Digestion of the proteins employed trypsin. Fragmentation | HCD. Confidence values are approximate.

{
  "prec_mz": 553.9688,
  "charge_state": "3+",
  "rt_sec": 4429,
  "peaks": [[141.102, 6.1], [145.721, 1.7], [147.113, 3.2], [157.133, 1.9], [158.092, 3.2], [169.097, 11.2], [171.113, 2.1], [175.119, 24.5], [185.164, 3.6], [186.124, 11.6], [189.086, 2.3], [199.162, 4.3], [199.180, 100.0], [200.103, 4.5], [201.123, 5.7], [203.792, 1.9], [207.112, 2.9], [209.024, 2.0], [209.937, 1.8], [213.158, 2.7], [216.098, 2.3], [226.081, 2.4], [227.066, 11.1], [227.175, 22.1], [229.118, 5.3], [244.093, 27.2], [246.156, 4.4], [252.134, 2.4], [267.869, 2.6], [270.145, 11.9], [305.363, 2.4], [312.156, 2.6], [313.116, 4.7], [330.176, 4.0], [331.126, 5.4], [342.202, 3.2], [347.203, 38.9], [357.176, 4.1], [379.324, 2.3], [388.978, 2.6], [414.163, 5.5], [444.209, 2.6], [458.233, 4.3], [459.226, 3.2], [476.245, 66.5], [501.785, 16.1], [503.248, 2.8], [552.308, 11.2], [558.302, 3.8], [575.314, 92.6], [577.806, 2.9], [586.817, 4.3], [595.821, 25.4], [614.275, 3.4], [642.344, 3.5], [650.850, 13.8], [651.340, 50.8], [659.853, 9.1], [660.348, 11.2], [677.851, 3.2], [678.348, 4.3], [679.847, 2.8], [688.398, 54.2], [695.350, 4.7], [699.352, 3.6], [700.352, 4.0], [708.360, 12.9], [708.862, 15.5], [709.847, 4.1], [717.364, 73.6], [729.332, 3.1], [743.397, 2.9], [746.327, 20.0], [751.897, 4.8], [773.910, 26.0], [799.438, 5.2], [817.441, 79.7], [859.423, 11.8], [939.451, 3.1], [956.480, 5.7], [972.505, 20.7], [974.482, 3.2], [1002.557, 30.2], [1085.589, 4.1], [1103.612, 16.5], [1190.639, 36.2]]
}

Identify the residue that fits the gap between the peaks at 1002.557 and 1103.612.
Gap 101.055: threonine (T), residue mass 101.048.

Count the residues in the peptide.
It has 14 residues.

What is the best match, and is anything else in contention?
1. LLDQSTK[+57.0215]EIVETAR, 90%

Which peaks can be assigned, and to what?
199.180 -> a2; 575.314 -> y5; 817.441 -> y7; 717.364 -> y12++; 476.245 -> y4; 688.398 -> y6; 651.340 -> y11-NH3++; 347.203 -> y3; 1190.639 -> y10; 1002.557 -> y8; 244.093 -> DQ internal; 773.910 -> y13++; 595.821 -> y10++; 175.119 -> y1; 227.175 -> b2; 972.505 -> b8; 1103.612 -> y9; 501.785 -> y8++; 708.862 -> y12-H2O++ 13C; 650.850 -> y11-H2O++; 708.360 -> y12-H2O++; 552.308 -> y9++; 659.853 -> y11++; 201.123 -> LD-CO internal; 331.126 -> DQS internal; 229.118 -> LD internal; 799.438 -> y7-H2O; 313.116 -> DQS-H2O internal; 246.156 -> y2; 458.233 -> y4-H2O; 586.817 -> y10-H2O++; 357.176 -> LDQ internal; 1085.589 -> b9; 330.176 -> y3-NH3; 185.164 -> IV-CO internal; 342.202 -> b3; 459.226 -> y4-NH3; 158.092 -> y1-NH3; 743.397 -> b13++; 503.248 -> STK[+57.0215]E internal; 213.158 -> IV internal; 444.209 -> LDQS internal; 216.098 -> QS internal; 189.086 -> ST internal

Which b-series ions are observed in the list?
b2, b3, b8, b9 and b13.

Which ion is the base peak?
At m/z 199.180 the ion is a2, which denotes the first 2 residues (LL), charge 1+, minus CO.

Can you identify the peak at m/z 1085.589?
m/z 1085.589 is identified as b9, representing the first 9 residues (LLDQSTKEI), charge 1+.